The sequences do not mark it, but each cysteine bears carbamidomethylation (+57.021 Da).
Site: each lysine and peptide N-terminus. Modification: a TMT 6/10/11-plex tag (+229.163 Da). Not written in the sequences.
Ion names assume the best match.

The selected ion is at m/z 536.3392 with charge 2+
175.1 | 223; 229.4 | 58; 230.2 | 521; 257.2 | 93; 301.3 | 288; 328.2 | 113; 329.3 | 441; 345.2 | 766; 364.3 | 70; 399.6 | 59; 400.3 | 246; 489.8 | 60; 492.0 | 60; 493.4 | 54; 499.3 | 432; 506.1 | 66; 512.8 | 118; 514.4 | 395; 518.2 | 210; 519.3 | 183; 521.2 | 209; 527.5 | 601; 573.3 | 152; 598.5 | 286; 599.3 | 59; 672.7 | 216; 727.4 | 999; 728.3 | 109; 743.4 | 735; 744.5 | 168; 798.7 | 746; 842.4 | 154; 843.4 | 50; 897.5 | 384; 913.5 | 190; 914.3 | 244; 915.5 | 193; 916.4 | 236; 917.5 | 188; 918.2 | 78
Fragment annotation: 175.1 is y1; 257.2 is y2-NH3; 301.3 is a1; 329.3 is b1; 345.2 is y3; 400.3 is b2; 499.3 is b3; 527.5 is prec-H2O 2+; 573.3 is y5; 598.5 is b4; 599.3 is b4 isotope; 727.4 is b5; 728.3 is b5 isotope; 743.4 is y7; 744.5 is y7 isotope; 798.7 is b6; 897.5 is b7
Candidates, best first:
  VAVVEAVR 99%
Modifications: only the fixed ones
Calculated mass: 1070.6651 Da
Matched intensity: 64%
Bonds covered: 7 of 7
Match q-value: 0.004
Protein match: Biotin--protein ligase (HLCS, P50747)
Organism: Homo sapiens
Peptide ends: one end was not made by the enzyme
Residues the ladder does not order: none

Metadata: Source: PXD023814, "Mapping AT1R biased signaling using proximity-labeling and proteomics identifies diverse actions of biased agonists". The sample under study is from Homo sapiens. Proteolysis: trypsin. Fragmentation = CID. MS2 resolution: low (0.5 m/z tolerance).